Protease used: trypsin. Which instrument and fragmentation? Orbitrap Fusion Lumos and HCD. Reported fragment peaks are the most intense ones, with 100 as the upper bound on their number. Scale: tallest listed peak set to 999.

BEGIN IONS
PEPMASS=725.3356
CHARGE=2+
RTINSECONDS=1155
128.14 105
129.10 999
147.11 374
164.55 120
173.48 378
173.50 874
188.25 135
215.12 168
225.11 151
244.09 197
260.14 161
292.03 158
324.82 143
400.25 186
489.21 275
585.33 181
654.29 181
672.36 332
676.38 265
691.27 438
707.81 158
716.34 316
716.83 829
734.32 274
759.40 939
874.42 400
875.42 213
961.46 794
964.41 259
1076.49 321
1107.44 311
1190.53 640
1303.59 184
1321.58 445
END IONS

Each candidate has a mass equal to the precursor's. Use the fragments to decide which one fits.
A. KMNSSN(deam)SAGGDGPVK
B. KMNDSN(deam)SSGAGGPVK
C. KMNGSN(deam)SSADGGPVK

B, which is KMNDSN(deam)SSGAGGPVK.

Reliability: near certain
Fragment matches:
129.10  y(1)-H2O
147.11  y(1)
260.14  b(2)
400.25  y(4)
489.21  b(4)
585.33  y(7)
672.36  y(8)
691.27  b(6)
716.34  parent-H2O 2+
716.83  parent-NH3 2+
759.40  y(9)
874.42  y(10)
961.46  y(11)
1076.49  y(12)
1107.44  b(12)
1190.53  y(13)
1321.58  y(14)